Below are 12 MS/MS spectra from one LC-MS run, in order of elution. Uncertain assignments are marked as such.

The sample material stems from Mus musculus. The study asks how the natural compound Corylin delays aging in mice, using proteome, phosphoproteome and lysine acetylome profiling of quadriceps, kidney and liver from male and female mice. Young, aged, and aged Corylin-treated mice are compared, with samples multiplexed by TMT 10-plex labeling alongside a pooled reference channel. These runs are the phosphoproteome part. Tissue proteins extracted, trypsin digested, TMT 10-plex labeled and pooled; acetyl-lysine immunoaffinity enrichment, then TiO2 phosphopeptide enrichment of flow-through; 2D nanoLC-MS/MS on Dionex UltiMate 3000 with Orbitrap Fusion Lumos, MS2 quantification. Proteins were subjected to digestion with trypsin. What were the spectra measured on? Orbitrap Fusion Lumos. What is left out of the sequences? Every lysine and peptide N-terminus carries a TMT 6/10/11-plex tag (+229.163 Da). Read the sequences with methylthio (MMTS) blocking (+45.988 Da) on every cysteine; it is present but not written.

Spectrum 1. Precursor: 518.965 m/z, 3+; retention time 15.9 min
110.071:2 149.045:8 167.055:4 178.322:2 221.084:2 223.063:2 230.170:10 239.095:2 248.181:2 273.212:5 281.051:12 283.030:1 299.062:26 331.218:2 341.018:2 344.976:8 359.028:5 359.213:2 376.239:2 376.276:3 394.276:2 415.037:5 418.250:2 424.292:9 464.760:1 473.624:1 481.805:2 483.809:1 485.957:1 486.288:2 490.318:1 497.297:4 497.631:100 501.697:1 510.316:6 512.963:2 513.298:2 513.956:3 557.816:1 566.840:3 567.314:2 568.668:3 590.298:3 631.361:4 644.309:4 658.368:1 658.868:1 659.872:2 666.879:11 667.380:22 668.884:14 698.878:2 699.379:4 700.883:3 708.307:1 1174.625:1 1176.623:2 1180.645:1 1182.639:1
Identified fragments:
mz,ion
376.276,y1
490.318,y2
424.292,y3++
481.805,y4++
359.213,b1
708.307,b4
644.309,b4-CH4SO
331.218,a1
418.250,a2
497.631,prec-CH4SO+++
512.963,prec-H2O+++
230.170,whole tag
513.298,prec-H2O+++ M+1
Proposed sequence: ESM(ox)DKNK
Match confidence: 90%
Modifications: oxidation on M3 | Organism: Mus musculus | Measured neutral mass: 1553.873 Da | Order not fixed by the main ion series: S2-M3

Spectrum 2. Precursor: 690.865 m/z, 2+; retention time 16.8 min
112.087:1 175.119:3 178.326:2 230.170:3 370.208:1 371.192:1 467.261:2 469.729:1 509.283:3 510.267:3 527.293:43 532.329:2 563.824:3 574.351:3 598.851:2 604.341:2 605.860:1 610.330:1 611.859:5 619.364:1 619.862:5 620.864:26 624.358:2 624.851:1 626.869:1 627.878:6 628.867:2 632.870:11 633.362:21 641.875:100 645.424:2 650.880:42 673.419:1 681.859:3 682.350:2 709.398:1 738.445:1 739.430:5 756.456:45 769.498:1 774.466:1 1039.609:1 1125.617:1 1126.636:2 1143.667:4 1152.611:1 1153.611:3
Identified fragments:
mz,ion
175.119,y1
527.293,y5
574.351,b3
673.419,b4
509.283,y5-H2O
510.267,y5-NH3
610.330,y6-H3PO4
709.398,y7-H3PO4
756.456,b5-H3PO4
645.424,a4
641.875,prec-H3PO4++
681.859,prec-H2O++
682.350,prec-NH3++
112.087,imm R-NH3
230.170,whole tag
Proposed sequence: TSRVT(ph)PPASR
Match confidence: 85%
Other possibilities: TSRVTPPAS(ph)R (confidence 5%)
Modifications: phosphorylation on T5 | Organism: Mus musculus | Measured neutral mass: 1379.715 Da | Order not fixed by the main ion series: T1-R3, P6-S9

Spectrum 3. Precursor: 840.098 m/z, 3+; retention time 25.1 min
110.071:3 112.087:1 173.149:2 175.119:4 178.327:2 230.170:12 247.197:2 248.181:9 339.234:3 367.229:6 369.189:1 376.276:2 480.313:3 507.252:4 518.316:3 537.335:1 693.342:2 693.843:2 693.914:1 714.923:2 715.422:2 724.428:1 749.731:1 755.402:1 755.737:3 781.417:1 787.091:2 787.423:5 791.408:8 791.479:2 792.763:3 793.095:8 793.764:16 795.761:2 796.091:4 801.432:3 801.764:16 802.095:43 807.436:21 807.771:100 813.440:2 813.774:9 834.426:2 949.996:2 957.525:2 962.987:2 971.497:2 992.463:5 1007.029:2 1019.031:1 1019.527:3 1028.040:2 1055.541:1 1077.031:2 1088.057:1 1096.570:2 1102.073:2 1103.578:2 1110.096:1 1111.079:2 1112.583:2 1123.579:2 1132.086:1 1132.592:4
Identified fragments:
mz,ion
175.119,y1
507.252,y5
992.463,y10
367.229,b1
480.313,b2
537.335,b3
518.316,b7++
693.342,y14-H3PO4++
714.923,b11-H3PO4++
755.402,b11-NH3++
957.525,b16-H3PO4++
339.234,a1
807.436,prec-H3PO4+++
834.426,prec-NH3+++
110.071,imm H
112.087,imm R-NH3
230.170,whole tag
693.843,y14-H3PO4++ M+1
715.422,b11-H3PO4++ M+1
Proposed sequence: HLGTLQRPAS(ph)RPGTTETSSGR
Match confidence: 85%
Modifications: phosphorylation on S10 | Organism: Mus musculus | Measured neutral mass: 2517.272 Da | Order not fixed by the main ion series: T4-R7, P8-R11, P12-E16, T17-G20

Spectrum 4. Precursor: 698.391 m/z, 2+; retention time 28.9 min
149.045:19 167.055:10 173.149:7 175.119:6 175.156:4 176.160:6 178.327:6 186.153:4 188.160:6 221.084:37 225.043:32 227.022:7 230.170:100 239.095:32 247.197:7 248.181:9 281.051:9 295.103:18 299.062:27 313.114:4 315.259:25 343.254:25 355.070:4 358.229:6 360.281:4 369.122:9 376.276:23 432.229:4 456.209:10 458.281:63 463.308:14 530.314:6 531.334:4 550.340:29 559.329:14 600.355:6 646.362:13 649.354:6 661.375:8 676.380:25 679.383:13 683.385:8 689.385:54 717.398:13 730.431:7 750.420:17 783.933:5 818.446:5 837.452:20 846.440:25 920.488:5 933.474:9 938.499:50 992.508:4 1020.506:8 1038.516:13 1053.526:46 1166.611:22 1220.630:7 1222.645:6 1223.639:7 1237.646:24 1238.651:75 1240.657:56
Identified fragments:
mz,ion
376.276,y1
463.308,y2
550.340,y3
679.383,y4
750.420,y5
837.452,y6
938.499,y7
1053.526,y8
343.254,b1
458.281,b2
559.329,b3
646.362,b4
717.398,b5
846.440,b6
933.474,b7
1020.506,b8
661.375,y4-H2O
920.488,y7-H2O
315.259,a1
531.334,a3
818.446,a6
992.508,a8
689.385,prec-H2O++
230.170,whole tag
Proposed sequence: IDTSAESSK
Match confidence: 99%
Modifications: only the fixed ones | Organism: Mus musculus | Measured neutral mass: 1394.767 Da | Order not fixed by the main ion series: none

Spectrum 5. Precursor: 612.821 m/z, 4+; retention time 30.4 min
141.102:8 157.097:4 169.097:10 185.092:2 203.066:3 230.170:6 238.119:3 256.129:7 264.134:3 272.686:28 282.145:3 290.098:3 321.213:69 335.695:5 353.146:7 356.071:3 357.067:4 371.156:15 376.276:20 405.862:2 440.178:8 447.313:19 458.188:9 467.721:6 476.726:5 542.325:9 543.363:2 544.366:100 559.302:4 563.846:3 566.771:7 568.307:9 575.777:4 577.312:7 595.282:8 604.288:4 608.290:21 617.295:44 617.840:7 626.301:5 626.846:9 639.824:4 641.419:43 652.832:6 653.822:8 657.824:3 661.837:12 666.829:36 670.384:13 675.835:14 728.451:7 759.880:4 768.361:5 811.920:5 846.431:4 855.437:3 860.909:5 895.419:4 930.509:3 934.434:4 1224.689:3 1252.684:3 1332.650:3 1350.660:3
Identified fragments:
mz,ion
376.276,y1
447.313,y2
544.366,y3
272.686,y3++
641.419,y4
321.213,y4++
728.451,y5
930.509,y7
768.361,b4
476.726,b6++
575.777,b8++
626.301,b9++
1350.660,b10
675.835,b10++
759.880,b12++
860.909,b14++
542.325,b3-H3PO4
670.384,b4-H3PO4
335.695,b4-H3PO4++
934.434,b6-H2O
467.721,b6-H2O++
566.771,b8-H2O++
577.312,b9-H3PO4++
617.295,b9-H2O++
1252.684,b10-H3PO4
1332.650,b10-H2O
626.846,b10-H3PO4++
666.829,b10-H2O++
811.920,b14-H3PO4++
855.437,b15-H3PO4++
895.419,b15-H2O++
141.102,internal PA-CO
157.097,internal PS-CO
169.097,internal PA
185.092,internal PS
203.066,internal SD
238.119,internal PAS-H2O
256.129,internal PAS
264.134,internal PSP-H2O
282.145,internal PSP
290.098,internal SDS
371.156,internal PASD
458.188,internal PASDS
230.170,whole tag
Proposed sequence: RS(ph)SQPSPTTVPASDSPPAK
Match confidence: 50%
Other possibilities: RSS(ph)QPSPTTVPASDSPPAK (confidence 45%)
Organism: Mus musculus | Measured neutral mass: 2447.255 Da

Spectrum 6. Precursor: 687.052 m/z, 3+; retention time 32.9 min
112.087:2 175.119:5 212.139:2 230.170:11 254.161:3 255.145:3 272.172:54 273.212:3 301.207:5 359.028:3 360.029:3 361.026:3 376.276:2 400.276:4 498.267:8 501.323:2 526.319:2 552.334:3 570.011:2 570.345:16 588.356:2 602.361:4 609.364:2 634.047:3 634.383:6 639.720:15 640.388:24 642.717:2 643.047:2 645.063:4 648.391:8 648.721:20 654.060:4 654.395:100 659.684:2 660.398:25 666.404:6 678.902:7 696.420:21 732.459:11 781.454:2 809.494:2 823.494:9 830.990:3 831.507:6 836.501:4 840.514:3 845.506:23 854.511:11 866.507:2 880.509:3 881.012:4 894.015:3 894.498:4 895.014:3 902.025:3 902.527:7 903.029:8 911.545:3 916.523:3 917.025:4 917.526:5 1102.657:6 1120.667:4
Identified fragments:
mz,ion
175.119,y1
272.172,y2
498.267,y4
696.420,y10++
301.207,b1
400.276,b2
501.323,b3
781.454,b10++
894.498,b12++
254.161,y2-H2O
255.145,y2-NH3
830.990,y13-H3PO4++
570.345,b4-H3PO4
732.459,b10-H3PO4++
845.506,b12-H3PO4++
273.212,a1
654.395,prec-H3PO4+++
112.087,imm R-NH3
230.170,whole tag
Proposed sequence: AVTS(ph)PPRVKSPEPR
Match confidence: 75%
Other possibilities: AVTSPPRVKS(ph)PEPR (confidence 25%)
Organism: Mus musculus | Measured neutral mass: 2058.134 Da

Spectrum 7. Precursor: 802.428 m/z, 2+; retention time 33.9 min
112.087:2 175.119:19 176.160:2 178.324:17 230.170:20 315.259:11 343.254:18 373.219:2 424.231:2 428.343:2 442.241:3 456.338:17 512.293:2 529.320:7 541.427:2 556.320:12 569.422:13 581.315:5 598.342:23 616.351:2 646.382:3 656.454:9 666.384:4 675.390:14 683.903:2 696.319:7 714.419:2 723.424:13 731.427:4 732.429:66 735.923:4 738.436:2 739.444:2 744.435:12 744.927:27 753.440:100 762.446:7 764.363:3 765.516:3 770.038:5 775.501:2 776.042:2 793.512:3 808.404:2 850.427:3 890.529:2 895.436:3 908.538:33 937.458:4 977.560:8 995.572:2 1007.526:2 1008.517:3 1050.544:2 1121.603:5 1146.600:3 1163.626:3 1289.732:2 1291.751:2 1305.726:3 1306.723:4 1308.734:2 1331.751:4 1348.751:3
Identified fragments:
mz,ion
175.119,y1
529.320,y4
696.319,y5
343.254,b1
456.338,b2
569.422,b3
656.454,b4
793.512,b5
908.538,b6
512.293,y4-NH3
598.342,y5-H3PO4
850.427,y7-H3PO4
937.458,y8-H3PO4
1050.544,y9-H3PO4
1163.626,y10-H3PO4
775.501,b5-H2O
890.529,b6-H2O
977.560,b7-H3PO4
1331.751,b10-H3PO4
666.384,b10-H3PO4++
315.259,a1
428.343,a2
541.427,a3
765.516,a5
753.440,prec-H3PO4++
112.087,imm R-NH3
230.170,whole tag
Proposed sequence: ILLSHDS(ph)PTRR
Match confidence: 98%
Modifications: phosphorylation on S7 | Organism: Mus musculus | Measured neutral mass: 1602.841 Da | Order not fixed by the main ion series: P8-R10

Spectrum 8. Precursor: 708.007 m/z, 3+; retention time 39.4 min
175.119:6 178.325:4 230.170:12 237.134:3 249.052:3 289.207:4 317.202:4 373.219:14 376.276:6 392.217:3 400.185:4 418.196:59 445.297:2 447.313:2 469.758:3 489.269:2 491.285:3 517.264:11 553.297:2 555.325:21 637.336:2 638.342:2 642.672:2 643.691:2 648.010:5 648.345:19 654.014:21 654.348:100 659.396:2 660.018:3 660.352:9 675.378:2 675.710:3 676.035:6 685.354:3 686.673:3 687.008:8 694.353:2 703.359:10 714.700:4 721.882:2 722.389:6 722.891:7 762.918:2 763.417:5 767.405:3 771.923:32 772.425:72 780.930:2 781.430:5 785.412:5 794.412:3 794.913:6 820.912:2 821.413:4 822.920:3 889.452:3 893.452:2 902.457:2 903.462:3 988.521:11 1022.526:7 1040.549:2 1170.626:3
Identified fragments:
mz,ion
175.119,y1
230.170,whole tag
Proposed sequence: HLQQGSES(ph)PMMIGELR
Match confidence: 45%
Other possibilities: HLQQGS(ph)ESPMMIGELR (confidence 15%)
Measured neutral mass: 2120.999 Da

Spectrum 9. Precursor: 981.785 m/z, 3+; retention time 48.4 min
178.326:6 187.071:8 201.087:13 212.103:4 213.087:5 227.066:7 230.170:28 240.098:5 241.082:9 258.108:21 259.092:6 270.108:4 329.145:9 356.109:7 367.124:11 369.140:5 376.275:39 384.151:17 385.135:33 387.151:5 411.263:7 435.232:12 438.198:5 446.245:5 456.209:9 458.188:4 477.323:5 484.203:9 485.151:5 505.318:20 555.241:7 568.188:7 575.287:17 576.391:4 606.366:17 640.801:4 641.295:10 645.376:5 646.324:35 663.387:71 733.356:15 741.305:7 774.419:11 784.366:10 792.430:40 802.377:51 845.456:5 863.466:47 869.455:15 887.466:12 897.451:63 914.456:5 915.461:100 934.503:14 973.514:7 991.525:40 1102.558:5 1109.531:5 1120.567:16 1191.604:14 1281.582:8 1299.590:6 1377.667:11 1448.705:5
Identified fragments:
mz,ion
376.275,y1
505.318,y2
606.366,y3
663.387,y4
792.430,y5
863.466,y6
934.503,y7
991.525,y8
1120.567,y9
1191.604,y10
1377.667,y12
1448.705,y13
446.245,b2
575.287,b3
646.324,b4
733.356,b5
645.376,y4-H2O
774.419,y5-H2O
845.456,y6-H2O
973.514,y8-H2O
1102.558,y9-H2O
802.377,b6-H3PO4
915.461,b7-H3PO4
187.071,internal GE
201.087,internal EA
212.103,internal PN
240.098,internal AGE-H2O
241.082,internal EE-H2O
258.108,internal AGE
259.092,internal EE
329.145,internal AGEA
384.151,internal PNGD
387.151,internal GEAE
230.170,whole tag
Proposed sequence: SEEASS(ph)LPNGDVAGEAEGAAEGTEK
Match confidence: 98%
Modifications: phosphorylation on S6 | Organism: Mus musculus | Measured neutral mass: 2942.333 Da | Order not fixed by the main ion series: S1-E2, S6-V12, G14-E15

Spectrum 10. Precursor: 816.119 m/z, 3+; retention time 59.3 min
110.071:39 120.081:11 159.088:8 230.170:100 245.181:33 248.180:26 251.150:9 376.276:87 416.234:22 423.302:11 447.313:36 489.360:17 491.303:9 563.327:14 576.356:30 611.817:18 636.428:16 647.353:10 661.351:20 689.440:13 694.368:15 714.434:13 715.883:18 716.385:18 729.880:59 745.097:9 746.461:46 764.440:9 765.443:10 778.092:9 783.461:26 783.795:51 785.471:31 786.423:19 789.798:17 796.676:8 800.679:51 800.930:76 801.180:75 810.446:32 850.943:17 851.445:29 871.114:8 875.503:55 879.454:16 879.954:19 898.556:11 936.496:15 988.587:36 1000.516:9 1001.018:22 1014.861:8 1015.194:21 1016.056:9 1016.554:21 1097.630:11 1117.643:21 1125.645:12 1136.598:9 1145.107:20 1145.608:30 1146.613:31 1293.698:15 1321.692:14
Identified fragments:
mz,ion
376.276,y1
447.313,y2
576.356,y3
689.440,y4
746.461,y5
875.503,y6
988.587,y7
1125.645,y8
563.327,y8++
1016.056,y16++
416.234,b2
716.385,b5
879.454,b6
611.817,b9++
1321.692,b10
661.351,b10++
729.880,b11++
786.423,b12++
850.943,b13++
1000.516,b16++
1293.698,a10
810.446,prec-NH3+++
110.071,imm H
230.170,whole tag
851.445,b13++ M+1
1001.018,b16++ M+1
1016.554,y16++ M+1
Proposed sequence: ADSGRYELTVHLEGLEAK
Match confidence: 99%
Modifications: only the fixed ones | Organism: Mus musculus | Measured neutral mass: 2445.335 Da | Order not fixed by the main ion series: A1-D2, S3-R5, E7-T9

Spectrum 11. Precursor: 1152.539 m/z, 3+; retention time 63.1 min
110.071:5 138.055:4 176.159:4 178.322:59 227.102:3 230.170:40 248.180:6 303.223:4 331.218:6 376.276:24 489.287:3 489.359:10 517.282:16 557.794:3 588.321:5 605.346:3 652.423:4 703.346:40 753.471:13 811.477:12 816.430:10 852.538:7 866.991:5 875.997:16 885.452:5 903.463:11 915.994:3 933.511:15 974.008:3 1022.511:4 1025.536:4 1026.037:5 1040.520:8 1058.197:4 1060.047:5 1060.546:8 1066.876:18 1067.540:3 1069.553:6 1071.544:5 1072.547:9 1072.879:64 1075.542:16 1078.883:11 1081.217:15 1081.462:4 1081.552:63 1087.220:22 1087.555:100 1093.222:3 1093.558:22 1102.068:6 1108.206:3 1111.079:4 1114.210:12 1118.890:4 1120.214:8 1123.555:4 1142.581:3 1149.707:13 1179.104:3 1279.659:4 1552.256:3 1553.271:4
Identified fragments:
mz,ion
376.276,y1
489.359,y2
652.423,y3
753.471,y4
852.538,y5
1149.707,y8
811.477,y13++
875.997,y14++
933.511,y15++
331.218,b1
517.282,b3
588.321,b4
703.346,b5
816.430,b6
903.463,b7
1040.520,b8
866.991,y14-H2O++
1025.536,y17-H3PO4++
885.452,b7-H2O
1022.511,b8-H2O
1123.555,b9-H2O
303.223,a1
489.287,a3
110.071,imm H
230.170,whole tag
1026.037,y17-H3PO4++ M+1
Proposed sequence: TGEADLSHTS(ph)S(ph)DDESRAGTPSLVTYLK
Match confidence: 35%
Other possibilities: TGEADLSHT(ph)SS(ph)DDESRAGTPSLVTYLK (confidence 35%); TGEADLSHT(ph)S(ph)SDDESRAGTPSLVTYLK (confidence 5%); TGEADLSHT(ph)SSDDESRAGT(ph)PSLVTYLK (confidence 5%)
Measured neutral mass: 3454.595 Da

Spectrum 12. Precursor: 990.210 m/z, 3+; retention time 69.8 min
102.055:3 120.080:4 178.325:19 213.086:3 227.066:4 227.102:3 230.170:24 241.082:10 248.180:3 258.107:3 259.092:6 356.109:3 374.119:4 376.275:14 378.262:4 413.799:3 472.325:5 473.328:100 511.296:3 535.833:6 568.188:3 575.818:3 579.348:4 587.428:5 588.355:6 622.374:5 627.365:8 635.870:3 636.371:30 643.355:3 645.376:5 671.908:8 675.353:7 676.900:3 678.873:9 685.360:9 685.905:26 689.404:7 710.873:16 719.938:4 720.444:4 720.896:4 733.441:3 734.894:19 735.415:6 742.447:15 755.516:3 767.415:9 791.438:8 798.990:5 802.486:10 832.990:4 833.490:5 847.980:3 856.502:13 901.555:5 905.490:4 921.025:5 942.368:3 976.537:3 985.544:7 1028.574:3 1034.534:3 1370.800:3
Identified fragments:
mz,ion
376.275,y1
473.328,y2
588.355,y3
689.404,y4
802.486,y5
901.555,y6
587.428,b1
685.360,b8++
734.894,b9++
791.438,b10++
847.980,b11++
905.490,b12++
1034.534,b14++
755.516,b3-H3PO4
378.262,b3-H3PO4++
511.296,b5-H2O++
535.833,b6-H3PO4++
575.818,b6-H2O++
579.348,b7-H3PO4++
636.371,b8-H3PO4++
1370.800,b9-H3PO4
685.905,b9-H3PO4++
742.447,b10-H3PO4++
798.990,b11-H3PO4++
856.502,b12-H3PO4++
921.025,b13-H3PO4++
985.544,b14-H3PO4++
213.086,internal DP
241.082,internal EE-H2O
259.092,internal EE
356.109,internal DEE-H2O
374.119,internal DEE
102.055,imm E
230.170,whole tag
Proposed sequence: KVS(ph)VSESNVLLDEEVLTDPK
Match confidence: 85%
Other possibilities: KVSVS(ph)ESNVLLDEEVLTDPK (confidence 10%)
Modifications: phosphorylation on S3 | Organism: Mus musculus | Measured neutral mass: 2967.608 Da | Order not fixed by the main ion series: V2-N8